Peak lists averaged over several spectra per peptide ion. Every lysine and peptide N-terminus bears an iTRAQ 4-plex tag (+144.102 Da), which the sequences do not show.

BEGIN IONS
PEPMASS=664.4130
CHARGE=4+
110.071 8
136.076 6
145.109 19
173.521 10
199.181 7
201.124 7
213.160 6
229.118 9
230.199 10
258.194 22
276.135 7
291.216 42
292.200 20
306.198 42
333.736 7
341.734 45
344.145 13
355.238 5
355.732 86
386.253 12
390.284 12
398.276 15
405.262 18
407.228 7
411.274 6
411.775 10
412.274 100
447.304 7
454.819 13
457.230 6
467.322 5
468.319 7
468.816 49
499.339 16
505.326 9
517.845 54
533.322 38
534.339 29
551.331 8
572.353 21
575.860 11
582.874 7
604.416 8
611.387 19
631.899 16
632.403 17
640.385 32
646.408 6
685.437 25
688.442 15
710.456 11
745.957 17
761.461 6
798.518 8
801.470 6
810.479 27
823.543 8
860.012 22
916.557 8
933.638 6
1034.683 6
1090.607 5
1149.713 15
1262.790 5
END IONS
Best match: GKHVLIVEDIIDTGKTLVK
Confidence: 99%
Modifications: only the fixed ones; Bond coverage: 14 of 18
Assigned peaks: 110.07 imm H, 145.11 cleaved tag, 201.12 internal-VE-CO, 213.16 internal-VL, 229.12 internal-VE, 291.22 y1, 306.20 b3++, 344.15 internal-VED, 355.73 b4++, 390.28 y2, 412.27 b5++, 457.23 internal-IVED, 467.32 y6++, 468.82 b6++, 517.85 y7++, 582.87 b8++, 604.42 y4, 611.39 b3, 631.90 y9++, 632.40 y9++ M+1, 640.39 b9++, 688.44 y10++, 710.46 b4, 745.96 y11++, 801.47 y12-H2O++, 810.48 y12++, 823.54 b5, 860.01 y13++, 916.56 y14++, 933.64 y6, 1034.68 y7, 1149.71 y8, 1262.79 y9

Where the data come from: Biological source: Plasmodium falciparum. Tandem mass spectra were obtained by HCD.